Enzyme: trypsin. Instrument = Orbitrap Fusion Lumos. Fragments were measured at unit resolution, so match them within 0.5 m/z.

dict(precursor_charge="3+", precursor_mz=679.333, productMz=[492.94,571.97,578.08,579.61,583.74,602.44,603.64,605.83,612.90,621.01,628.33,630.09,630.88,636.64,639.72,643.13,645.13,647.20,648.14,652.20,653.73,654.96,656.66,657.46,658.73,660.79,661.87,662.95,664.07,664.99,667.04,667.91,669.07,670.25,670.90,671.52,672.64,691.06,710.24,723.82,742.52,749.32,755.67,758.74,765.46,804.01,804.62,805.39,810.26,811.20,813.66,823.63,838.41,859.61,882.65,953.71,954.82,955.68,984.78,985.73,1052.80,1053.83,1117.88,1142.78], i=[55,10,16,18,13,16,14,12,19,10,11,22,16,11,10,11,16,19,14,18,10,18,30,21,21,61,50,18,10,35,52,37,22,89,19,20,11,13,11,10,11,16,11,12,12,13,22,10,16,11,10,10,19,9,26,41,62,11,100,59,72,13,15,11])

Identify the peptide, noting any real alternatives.
KGDEPEPEAVPEKPDEAAK, high

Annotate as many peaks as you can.
492.94 -> y9++, 578.08 -> y11++, 656.66 -> b6, 691.06 -> y13++, 755.67 -> y14++, 758.74 -> y7, 810.26 -> b15++, 882.65 -> b8, 953.71 -> b9, 954.82 -> y18++, 984.78 -> y9, 985.73 -> y9 iso1, 1052.80 -> b10, 1053.83 -> b10 iso1

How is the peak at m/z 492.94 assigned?
m/z 492.94 represents y9++, namely the last 9 residues (PEKPDEAAK), charge 2+.